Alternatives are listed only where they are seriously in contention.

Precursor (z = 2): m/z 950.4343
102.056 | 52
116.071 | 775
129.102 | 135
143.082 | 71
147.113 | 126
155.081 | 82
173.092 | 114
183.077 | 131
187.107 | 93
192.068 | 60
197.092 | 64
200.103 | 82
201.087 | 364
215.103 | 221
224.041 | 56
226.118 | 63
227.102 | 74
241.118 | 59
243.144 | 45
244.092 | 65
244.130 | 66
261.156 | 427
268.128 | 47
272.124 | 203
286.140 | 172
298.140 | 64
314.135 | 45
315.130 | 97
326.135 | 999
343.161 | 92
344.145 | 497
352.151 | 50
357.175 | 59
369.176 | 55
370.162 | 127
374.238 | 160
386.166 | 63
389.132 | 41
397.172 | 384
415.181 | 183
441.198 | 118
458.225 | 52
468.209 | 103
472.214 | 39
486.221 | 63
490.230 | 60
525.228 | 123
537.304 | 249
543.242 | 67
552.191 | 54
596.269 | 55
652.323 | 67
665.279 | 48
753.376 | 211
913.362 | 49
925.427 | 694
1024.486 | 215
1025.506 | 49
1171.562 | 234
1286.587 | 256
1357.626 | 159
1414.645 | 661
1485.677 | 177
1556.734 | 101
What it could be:
* EAE[+14.0157]AAGADFVGDTDYINK: 55%
* E[+14.0157]AEAAGADFVGDTDYINK: 35%
Protein match: Large ribosomal subunit protein uL1 (rplA, Q06797)
Neutral mass: 1898.854 Da
What each peak is (best match):
147.113	y1 +K
261.156	y2 +N
374.238	y3 +I
537.304	y4 +Y
652.323	y5 +D
753.376	y6 +T
925.427	y8 +GD
1024.486	y9 +V
1171.562	y10 +F
1286.587	y11 +D
1357.626	y12 +A
1414.645	y13 +G
1485.677	y14 +A
1556.734	y15 +A
201.087	b2 +EA
344.145	b3 +E[+14.0157]
415.181	b4 +A
486.221	b5 +A
543.242	b6 +G
129.102	y1-H2O
243.144	y2-H2O
244.130	y2-NH3
183.077	b2-H2O
326.135	b3-H2O
397.172	b4-H2O
468.209	b5-H2O
525.228	b6-H2O
596.269	b7-H2O
102.056	a1
173.092	a2
458.225	a5
143.082	internal-AA
187.107	internal-AE[+14.0157]-CO
197.092	internal-AE[+14.0157]-H2O
200.103	internal-AAG
215.103	internal-AE[+14.0157]
244.092	internal-GAD
268.128	internal-AE[+14.0157]A-H2O
272.124	internal-VGD
286.140	internal-AE[+14.0157]A
315.130	internal-AGAD
343.161	internal-E[+14.0157]AAG
357.175	internal-AE[+14.0157]AA
389.132	internal-GDTD

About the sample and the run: Organism: Bacillus subtilis subsp. subtilis str. 168. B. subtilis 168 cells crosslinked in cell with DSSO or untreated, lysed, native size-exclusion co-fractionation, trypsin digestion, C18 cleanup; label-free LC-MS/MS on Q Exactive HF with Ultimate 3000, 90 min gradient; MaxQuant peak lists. Digestion enzyme: trypsin.